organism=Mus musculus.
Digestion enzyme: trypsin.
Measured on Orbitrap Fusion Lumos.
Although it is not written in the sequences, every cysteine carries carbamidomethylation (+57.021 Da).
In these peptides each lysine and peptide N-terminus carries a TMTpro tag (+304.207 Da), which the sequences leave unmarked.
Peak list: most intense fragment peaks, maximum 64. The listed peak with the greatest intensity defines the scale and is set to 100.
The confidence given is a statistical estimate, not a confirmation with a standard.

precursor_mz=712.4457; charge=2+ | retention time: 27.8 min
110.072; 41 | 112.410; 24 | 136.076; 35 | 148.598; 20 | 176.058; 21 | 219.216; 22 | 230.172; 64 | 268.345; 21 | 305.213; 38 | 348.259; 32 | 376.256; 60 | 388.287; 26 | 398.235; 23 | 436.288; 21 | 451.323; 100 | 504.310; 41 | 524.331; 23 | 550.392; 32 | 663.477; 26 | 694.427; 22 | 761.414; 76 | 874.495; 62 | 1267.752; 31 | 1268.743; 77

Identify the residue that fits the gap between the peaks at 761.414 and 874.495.
The peaks are 113.081 apart, matching leucine or isoleucine (L/I) with residue mass 113.084.

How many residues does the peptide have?
The peptide has 7 residues.

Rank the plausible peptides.
AQQELVK, 0.98

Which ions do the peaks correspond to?
348.259 -> a1; 376.256 -> b1; 451.323 -> y1; 504.310 -> b2; 550.392 -> y2; 663.477 -> y3; 761.414 -> b4; 874.495 -> b5